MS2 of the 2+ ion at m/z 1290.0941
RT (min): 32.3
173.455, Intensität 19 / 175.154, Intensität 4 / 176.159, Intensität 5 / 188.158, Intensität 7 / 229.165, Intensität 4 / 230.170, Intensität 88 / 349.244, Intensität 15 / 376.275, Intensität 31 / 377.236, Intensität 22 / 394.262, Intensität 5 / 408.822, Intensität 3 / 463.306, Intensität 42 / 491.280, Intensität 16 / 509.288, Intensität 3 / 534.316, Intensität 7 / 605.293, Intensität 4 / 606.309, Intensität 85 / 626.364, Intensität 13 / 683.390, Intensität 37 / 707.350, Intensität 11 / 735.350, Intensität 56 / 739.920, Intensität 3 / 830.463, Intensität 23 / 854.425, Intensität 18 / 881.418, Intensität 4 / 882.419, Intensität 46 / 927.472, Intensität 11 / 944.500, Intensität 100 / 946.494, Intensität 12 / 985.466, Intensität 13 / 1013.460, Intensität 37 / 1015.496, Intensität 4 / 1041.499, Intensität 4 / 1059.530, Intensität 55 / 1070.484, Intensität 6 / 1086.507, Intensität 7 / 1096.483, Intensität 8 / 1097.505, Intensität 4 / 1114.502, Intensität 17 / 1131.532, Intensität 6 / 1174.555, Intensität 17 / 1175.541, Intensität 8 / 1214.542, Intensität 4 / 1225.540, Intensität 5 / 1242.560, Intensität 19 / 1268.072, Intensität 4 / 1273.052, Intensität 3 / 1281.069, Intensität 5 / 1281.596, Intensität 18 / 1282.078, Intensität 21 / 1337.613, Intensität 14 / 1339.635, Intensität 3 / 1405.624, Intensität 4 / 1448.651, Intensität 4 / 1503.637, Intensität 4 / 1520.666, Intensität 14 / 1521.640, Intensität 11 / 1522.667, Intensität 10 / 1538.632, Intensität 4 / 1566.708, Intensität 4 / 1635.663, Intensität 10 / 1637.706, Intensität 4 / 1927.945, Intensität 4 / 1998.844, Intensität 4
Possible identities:
#1 (tmt)-FNDEFMTQYDN(deam)NFGYSK(tmt) - almost certain
Mods: a TMT 6/10/11-plex tag on the N-terminus, deamidation on N11 and a TMT 6/10/11-plex tag on K17
Formula: C111[13C]8H165N23[15N]2O37S
Monoisotopic mass: 2578.1728 Da
Bond coverage: 16 of 16
Neutral mass: 2578.174 Da
Residues whose order the peaks leave open: none
Identified fragments: 230.170 is intact tag, 349.244 is a1, 376.275 is y1, 377.236 is b1, 463.306 is y2, 491.280 is b2, 606.309 is b3, 626.364 is y3, 683.390 is y4, 707.350 is a4, 735.350 is b4, 830.463 is y5, 854.425 is a5, 882.419 is b5, 927.472 is y6-NH3, 944.500 is y6, 985.466 is a6, 1013.460 is b6, 1059.530 is y7, 1086.507 is a7, 1096.483 is b7-H2O, 1114.502 is b7, 1174.555 is y8, 1225.540 is b8-NH3, 1242.560 is b8, 1281.069 is precursor-H2O++, 1337.613 is y9, 1405.624 is b9, 1448.651 is y10-NH3, 1503.637 is b10-NH3, 1520.666 is b10, 1566.708 is y11, 1635.663 is b11

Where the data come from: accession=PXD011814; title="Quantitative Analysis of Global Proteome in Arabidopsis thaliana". The biological material was derived from Arabidopsis thaliana. The digest was prepared with trypsin. Acquisition: HCD on Q Exactive.